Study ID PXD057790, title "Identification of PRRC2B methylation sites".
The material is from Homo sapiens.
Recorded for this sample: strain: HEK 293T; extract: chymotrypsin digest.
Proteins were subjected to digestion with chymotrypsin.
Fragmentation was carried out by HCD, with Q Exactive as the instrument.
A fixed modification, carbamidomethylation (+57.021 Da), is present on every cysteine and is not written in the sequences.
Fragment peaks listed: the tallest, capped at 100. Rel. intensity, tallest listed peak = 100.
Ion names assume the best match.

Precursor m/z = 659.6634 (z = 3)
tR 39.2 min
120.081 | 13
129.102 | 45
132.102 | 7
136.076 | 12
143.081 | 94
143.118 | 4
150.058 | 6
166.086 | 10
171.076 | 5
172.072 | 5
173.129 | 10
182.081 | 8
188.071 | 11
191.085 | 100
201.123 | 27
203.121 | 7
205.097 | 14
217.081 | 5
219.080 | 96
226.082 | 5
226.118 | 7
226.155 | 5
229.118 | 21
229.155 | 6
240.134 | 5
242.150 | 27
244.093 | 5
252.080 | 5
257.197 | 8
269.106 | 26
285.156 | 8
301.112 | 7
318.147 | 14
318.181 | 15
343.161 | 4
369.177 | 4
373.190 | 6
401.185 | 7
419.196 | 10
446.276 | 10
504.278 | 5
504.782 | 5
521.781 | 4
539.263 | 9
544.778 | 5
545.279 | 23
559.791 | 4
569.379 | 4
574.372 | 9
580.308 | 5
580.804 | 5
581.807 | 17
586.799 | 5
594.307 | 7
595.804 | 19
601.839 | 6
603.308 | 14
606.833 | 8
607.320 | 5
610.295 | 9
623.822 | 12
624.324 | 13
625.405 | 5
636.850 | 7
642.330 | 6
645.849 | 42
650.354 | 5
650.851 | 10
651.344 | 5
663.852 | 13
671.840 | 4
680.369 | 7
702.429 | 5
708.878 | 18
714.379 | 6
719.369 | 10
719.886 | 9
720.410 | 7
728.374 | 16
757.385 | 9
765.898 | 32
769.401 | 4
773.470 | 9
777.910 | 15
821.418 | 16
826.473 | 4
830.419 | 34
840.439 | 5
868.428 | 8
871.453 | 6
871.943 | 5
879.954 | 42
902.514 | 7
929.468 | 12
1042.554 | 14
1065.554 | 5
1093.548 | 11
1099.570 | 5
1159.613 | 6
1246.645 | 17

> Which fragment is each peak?
191.085 (a2) | 219.080 (b2) | 879.954 (y15++) | 765.898 (y13++) | 708.878 (y12++) | 1246.645 (y10) | 821.418 (y14-H2O++) | 318.181 (y2) | 205.097 (y1) | 318.147 (b3) | 624.324 (y10++ 13C) | 623.822 (y10++) | 446.276 (y3) | 757.385 (y13-NH3++) | 574.372 (y4) | 773.470 (y6) | 285.156 (internal-NGL) | 680.369 (y11++) | 902.514 (y7) | 301.112 (internal-ENG) | 1159.613 (y9) | 580.804 (y9++ 13C) | 702.429 (y5) | 580.308 (y9++) | 343.161 (internal-VEN)

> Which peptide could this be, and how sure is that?
#1 SMVENGLSEQEAQKKIW | 99%

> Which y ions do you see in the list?
y1, y2, y3, y4, y5, y6, y7, y9, y10, y11, y12, y13 and y15.

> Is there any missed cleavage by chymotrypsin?
After L7; 1 in total.

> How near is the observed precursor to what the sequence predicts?
Calculation gives m/z 659.6631, hence an error of +0.5 ppm.